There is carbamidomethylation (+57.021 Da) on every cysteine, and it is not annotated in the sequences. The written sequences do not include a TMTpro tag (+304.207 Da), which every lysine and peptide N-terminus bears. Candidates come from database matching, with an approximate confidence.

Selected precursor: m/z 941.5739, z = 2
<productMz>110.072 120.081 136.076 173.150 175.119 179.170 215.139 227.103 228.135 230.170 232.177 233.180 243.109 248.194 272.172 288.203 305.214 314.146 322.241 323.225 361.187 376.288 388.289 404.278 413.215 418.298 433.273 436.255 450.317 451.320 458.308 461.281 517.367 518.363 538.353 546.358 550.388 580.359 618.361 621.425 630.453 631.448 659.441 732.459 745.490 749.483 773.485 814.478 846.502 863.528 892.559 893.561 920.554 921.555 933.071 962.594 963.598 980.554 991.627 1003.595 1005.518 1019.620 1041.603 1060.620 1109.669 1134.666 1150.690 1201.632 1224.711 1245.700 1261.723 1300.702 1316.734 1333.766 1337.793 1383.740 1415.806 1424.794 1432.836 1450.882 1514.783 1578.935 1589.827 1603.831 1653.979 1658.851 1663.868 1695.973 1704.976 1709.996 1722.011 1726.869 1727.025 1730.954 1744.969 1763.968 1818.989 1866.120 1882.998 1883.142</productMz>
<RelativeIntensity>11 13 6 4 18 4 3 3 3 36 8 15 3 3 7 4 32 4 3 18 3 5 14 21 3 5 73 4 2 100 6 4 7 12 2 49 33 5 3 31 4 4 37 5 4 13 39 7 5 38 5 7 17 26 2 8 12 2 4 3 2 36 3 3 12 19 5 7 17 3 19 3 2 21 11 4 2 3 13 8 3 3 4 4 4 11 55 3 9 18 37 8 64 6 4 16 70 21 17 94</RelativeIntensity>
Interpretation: QILNFVNQAVK
Match confidence: 99%
Molecular formula: C74[13C]14H146N18[15N]4O22; Calculated mass: 1881.1333 Da; Precursor mass error: -0.0 ppm; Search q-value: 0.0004; Protein match: Rho guanine nucleotide exchange factor 12 (ARHGEF12, A0A9F2MX39); Residues: 963-973; Organism: Python bivittatus; Measured neutral mass: 1881.133 Da
Assigned peaks: {"y1+ +K": 451.32, "y2+ +V": 550.39, "y3+ +A": 621.43, "y4+ +Q": 749.48, "y5+ +N": 863.53, "y6+ +V": 962.59, "y7+ +F": 1109.67, "b1+ +Q": 433.27, "b2+ +I": 546.36, "b3+ +L": 659.44, "b4+ +N": 773.49, "b5+ +F": 920.55, "b6+ +V": 1019.62, "b8+ +NQ": 1261.72, "y4-NH3+": 732.46, "y5-NH3+": 846.50, "y10-NH3+": 1432.84, "a2+": 518.36, "a3+": 631.45, "a4+": 745.49, "a5+": 892.56, "a6+": 991.63, "int NQA": 314.15, "int NFV": 361.19, "int VNQA": 413.22, "F immonium": 120.08, "whole tag": 305.21}

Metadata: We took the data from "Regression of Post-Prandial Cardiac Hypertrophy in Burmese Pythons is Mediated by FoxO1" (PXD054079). The sample material stems from Python bivittatus. The sample: material: heart ventricle tissue; mixed: pooled feeding timepoints (TMT multiplex). The digest was prepared with trypsin. Which instrument? Q Exactive HF-X. The peak lists were processed by MaxQuant, which moves fragments of known charge to their 1+ m/z.